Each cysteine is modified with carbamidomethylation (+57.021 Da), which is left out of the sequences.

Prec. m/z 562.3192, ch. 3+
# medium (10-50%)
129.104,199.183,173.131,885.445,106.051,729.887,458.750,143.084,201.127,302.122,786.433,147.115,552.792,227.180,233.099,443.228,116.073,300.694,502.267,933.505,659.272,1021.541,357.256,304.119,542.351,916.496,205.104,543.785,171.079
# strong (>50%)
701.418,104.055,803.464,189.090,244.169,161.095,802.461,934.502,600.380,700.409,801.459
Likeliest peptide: ILDKEGNDVTPDKLK
Match confidence: very high, 99%
Theoretical neutral mass: 1683.9043 Da
Intensity explained: 22%
Bonds covered: 5 of 14
Source protein: UPF0291 protein BTBSAS_100005 (BTBSAS_100005, A0A1D2LT98)
Position in protein: 52-66
Order taken from the database: D3-D8, V9-T10, P11-L14
Peaks accounted for: 147.12 y1, 600.38 y5, 300.69 y5^2, 729.89 y13^2, 786.43 y14^2, 227.18 b2, 885.45 b8, 443.23 b8^2, 129.10 y1-H2O, 199.18 a2

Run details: Recorded for this sample: material: bacterial cells; medium: meat simulation medium; time: exponential growth phase. Protease: trypsin. MS2 spectra: HCD, acquired on Q Exactive HF-X.